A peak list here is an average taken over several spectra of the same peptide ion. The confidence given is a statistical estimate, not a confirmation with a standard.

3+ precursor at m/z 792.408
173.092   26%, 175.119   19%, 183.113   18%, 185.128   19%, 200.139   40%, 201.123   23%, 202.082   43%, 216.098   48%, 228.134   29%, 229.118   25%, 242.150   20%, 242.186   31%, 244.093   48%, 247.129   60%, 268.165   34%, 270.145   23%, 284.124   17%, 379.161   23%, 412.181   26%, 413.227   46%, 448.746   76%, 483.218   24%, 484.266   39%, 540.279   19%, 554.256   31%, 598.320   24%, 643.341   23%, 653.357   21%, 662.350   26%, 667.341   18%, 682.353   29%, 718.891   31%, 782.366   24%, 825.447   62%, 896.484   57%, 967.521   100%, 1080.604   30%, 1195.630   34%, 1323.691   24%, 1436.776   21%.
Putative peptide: ATLKPEGQAALDQLYSQLSNLD - 90%
Intensity explained: 87% | Protein: Outer membrane protein A (ompA, P0A910) | Position in protein: 228-249 | Order taken from the database: A1-T2, L3-Q8, Y15-N20, L21-D22
Labelled peaks: 247.129 = y2, 173.092 = b2, 825.447 = b8, 413.227 = b8^2, 896.484 = b9, 448.746 = b9^2, 967.521 = b10, 484.266 = b10^2, 1080.604 = b11, 1195.630 = b12, 598.320 = b12^2, 1323.691 = b13, 662.350 = b13^2, 1436.776 = b14, 718.891 = b14^2, 229.118 = y2-H2O, 268.165 = b3-H2O, 183.113 = internal LS-H2O, 185.128 = internal AL, 200.139 = internal NL-CO, 201.123 = internal LS, 202.082 = internal SN, 216.098 = internal SQ, 228.134 = internal NL, 242.150 = internal QL, 242.186 = internal LK, 244.093 = internal DQ, 284.124 = internal PEG, 379.161 = internal YSQ, 412.181 = internal PEGQ, 483.218 = internal PEGQA, 554.256 = internal PEGQAA

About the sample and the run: This sample is of Escherichia coli origin. The fragments were produced by HCD.